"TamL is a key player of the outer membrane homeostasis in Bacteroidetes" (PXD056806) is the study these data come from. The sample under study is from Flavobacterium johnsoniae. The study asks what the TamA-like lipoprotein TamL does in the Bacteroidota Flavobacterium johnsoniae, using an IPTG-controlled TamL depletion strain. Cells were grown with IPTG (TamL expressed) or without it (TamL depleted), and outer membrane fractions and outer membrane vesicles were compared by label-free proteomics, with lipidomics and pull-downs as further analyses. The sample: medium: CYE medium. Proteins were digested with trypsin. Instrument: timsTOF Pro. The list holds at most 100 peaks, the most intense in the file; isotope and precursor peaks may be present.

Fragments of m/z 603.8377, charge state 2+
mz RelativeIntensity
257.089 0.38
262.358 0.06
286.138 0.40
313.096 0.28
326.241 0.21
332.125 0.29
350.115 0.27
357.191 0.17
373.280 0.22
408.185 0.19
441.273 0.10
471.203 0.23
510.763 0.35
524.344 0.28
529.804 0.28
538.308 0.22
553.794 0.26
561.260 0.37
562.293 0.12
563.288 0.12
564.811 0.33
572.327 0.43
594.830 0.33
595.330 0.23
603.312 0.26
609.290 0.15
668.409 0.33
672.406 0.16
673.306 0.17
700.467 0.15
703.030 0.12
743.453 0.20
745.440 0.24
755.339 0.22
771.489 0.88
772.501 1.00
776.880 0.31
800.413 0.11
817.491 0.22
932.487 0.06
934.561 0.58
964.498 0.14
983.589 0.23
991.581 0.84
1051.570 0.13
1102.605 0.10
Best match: NTGYAVDILLK
Reliability: 0.99
PTMs: none
Calculated monoisotopic mass: 1205.6656 Da
Precursor error: -3.9 ppm
Backbone bonds with an ion: 4 of 10
Organism: Flavobacterium johnsoniae
Stretches of unproven order: N1-T2, A5-I8, L9-K11
Labelled peaks:
mz,ion
771.489,y(7)
991.581,y(9)
934.561,y(8)
286.138,int AVD
594.830,parent-H2O(2+)
595.330,parent-H2O(2+) iso1
373.280,y(3)
538.308,y(10)-NH3(2+)
441.273,int VDIL